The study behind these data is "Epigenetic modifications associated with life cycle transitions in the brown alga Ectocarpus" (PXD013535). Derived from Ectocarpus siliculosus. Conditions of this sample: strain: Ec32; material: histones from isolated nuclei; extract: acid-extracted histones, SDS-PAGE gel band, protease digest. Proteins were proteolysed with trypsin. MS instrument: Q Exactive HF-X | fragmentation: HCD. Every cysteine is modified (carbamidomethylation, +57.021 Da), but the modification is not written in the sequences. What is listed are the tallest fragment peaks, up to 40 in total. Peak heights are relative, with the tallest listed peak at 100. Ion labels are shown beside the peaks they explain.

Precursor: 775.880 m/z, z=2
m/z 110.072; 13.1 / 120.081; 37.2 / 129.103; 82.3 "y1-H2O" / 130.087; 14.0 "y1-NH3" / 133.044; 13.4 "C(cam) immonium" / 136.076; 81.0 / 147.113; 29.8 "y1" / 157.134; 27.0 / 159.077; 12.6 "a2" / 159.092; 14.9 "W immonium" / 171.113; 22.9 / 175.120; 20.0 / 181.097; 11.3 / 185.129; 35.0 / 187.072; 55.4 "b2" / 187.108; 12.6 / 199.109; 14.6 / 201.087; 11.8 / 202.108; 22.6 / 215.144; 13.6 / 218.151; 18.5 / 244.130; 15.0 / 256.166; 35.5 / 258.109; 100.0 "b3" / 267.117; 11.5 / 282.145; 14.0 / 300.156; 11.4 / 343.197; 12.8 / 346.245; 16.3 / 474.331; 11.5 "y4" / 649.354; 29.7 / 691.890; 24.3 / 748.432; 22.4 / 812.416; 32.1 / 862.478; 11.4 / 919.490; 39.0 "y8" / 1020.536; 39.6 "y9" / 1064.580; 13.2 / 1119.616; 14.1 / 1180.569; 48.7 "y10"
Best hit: GEALCTGSWDTLLK
Confidence: confident, 99%
Mods: only the fixed ones
Chemical formula: C67H107N17O23S
Calculated monoisotopic mass: 1549.7446 Da
Share of listed intensity explained: 43%
Backbone bonds with an ion: 7 of 13
Source protein: Uncharacterized protein (Esi_0047_0112, D7G2C0)
Neutral mass: 1549.745 Da
Stretches of unproven order: G1-E2, G7-D10, T11-L13